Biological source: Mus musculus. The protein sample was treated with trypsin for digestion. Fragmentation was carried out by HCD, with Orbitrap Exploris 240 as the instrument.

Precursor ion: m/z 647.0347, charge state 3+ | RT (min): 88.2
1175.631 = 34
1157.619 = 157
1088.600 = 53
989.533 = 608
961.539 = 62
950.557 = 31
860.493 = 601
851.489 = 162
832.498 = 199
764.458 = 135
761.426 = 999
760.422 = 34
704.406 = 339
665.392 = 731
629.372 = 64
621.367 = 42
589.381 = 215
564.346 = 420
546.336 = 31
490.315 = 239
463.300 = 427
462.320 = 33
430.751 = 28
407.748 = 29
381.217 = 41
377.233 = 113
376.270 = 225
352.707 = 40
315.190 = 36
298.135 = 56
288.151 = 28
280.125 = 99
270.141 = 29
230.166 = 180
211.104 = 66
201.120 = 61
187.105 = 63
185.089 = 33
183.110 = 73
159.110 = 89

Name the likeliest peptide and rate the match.
[+229.1629]-FIVDGVEVSVTTSK[+229.1629]
ID confidence: 99%

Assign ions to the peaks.
159.110 internal VS-CO
183.110 internal VT-H2O
187.105 internal VS
201.120 internal VT
230.166 tag ion
270.141 internal SVT-H2O
288.151 internal SVT
376.270 y1
377.233 b1
462.320 a2
463.300 y2
490.315 b2
546.336 y3-H2O
564.346 y3
589.381 b3
665.392 y4
704.406 b4
761.426 b5
764.458 y5
832.498 a6
851.489 y6
860.493 b6
950.557 y7
961.539 a7
989.533 b7
1088.600 b8
1157.619 b9-H2O
1175.631 b9

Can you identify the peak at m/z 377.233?
Ion: b1. m/z: 377.233. Corresponds to the first residue (F), charge 1+.